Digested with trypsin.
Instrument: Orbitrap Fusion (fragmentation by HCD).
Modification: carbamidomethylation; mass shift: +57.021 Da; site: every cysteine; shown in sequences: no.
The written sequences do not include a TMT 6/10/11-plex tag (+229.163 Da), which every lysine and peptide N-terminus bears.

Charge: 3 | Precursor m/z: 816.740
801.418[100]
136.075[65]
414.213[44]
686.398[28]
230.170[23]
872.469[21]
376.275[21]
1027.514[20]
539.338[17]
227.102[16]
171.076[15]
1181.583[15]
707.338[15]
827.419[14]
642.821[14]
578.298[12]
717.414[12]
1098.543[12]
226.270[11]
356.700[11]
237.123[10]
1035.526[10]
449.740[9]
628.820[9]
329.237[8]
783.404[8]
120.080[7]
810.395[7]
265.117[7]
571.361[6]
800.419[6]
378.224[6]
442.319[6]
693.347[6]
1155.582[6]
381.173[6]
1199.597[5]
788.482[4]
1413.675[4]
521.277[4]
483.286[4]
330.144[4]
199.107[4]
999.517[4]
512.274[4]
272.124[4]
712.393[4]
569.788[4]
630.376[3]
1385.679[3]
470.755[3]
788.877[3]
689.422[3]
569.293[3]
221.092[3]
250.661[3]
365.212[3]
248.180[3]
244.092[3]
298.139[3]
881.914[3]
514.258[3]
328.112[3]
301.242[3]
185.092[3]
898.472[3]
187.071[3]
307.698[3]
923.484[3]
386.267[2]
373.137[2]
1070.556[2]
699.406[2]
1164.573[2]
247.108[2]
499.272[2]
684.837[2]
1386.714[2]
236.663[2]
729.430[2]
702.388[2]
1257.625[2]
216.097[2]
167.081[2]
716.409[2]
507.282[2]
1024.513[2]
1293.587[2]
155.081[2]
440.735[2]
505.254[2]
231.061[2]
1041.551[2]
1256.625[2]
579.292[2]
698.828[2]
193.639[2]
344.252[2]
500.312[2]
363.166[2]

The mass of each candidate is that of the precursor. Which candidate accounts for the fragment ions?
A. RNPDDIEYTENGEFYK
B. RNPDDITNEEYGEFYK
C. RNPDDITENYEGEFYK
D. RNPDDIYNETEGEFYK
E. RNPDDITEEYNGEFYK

Selected: B, RNPDDITNEEYGEFYK. Per candidate, the matched b and y ions number 15 for A, 24 for B, 19 for C, 15 for D and 17 for E.

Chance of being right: 0.99
Explained peaks: 120.080 immonium F, 136.075 immonium Y, 187.071 internal-GE, 193.639 b1++, 216.097 internal-TN, 221.092 internal-YG, 230.170 cleaved tag, 231.061 internal-DD, 244.092 internal-NE, 250.661 b2++, 328.112 internal-PDD, 356.700 b4++, 373.137 internal-NEE, 376.275 y1+, 386.267 b1+, 414.213 b5++, 470.755 b6++, 483.286 b2-NH3+, 500.312 b2+, 512.274 b7-H2O++, 521.277 b7++, 539.338 y2+, 569.293 b8-H2O++, 569.788 b8-NH3++, 578.298 b8++, 642.821 b9++, 686.398 y3+, 698.828 b10-NH3++, 707.338 b10++, 712.393 b4+, 788.877 b11++, 810.395 b5-NH3+, 827.419 b5+, 872.469 y5+, 881.914 b13++, 923.484 b6-NH3+, 1024.513 b7-NH3+, 1035.526 y6+, 1041.551 b7+, 1155.582 b8+, 1164.573 y7+, 1385.679 a10+, 1413.675 b10+